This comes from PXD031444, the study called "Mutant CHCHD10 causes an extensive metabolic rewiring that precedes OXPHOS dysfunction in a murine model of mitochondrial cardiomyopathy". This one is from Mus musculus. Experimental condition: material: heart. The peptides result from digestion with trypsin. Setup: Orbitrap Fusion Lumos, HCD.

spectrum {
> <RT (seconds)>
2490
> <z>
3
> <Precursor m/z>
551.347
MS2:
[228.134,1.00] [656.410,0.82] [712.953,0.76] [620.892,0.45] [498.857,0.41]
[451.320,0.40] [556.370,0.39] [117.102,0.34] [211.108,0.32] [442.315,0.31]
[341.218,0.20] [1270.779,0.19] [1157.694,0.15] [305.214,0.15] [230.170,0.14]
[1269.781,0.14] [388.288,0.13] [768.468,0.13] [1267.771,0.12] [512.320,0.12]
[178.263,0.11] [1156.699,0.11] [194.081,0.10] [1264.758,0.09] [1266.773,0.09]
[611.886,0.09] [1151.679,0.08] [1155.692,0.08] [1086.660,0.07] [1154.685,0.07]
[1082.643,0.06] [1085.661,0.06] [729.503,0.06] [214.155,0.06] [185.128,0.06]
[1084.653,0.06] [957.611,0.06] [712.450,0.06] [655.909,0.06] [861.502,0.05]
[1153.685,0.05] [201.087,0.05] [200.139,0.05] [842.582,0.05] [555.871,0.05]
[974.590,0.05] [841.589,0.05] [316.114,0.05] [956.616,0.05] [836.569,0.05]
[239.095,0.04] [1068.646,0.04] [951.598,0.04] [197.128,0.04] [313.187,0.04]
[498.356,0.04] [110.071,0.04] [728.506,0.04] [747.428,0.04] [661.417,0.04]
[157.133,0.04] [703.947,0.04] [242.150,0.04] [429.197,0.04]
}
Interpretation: VQLAEDLK[TMTpro]K[TMTpro], probability 0.99
Elemental formula: C62[13C]14H132N14[15N]4O21 | Monoisotopic mass: 1651.0166 Da | Intensity explained: 64% | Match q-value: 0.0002 | Precursor neutral mass: 1651.019 Da | Order taken from the database: V1-Q2
Fragment matches: {"int LA-28": 157.133, "int LA": 185.128, "a2": 200.139, "int AE": 201.087, "b2-17": 211.108, "int QL-28": 214.155, "b2": 228.134, "int QL": 242.150, "tag ion": 305.214, "int QLA": 313.187, "int AED": 316.114, "b3": 341.218, "int LAED": 429.197, "y2^2": 442.315, "y1": 451.320, "y3^2": 498.857, "y4^2": 556.370, "y5-18^2": 611.886, "y5^2": 620.892, "y6^2": 656.410, "int DLK[TMTpro]": 661.417, "y7-18^2": 703.947, "y7^2": 712.953, "y8-17^2": 768.468}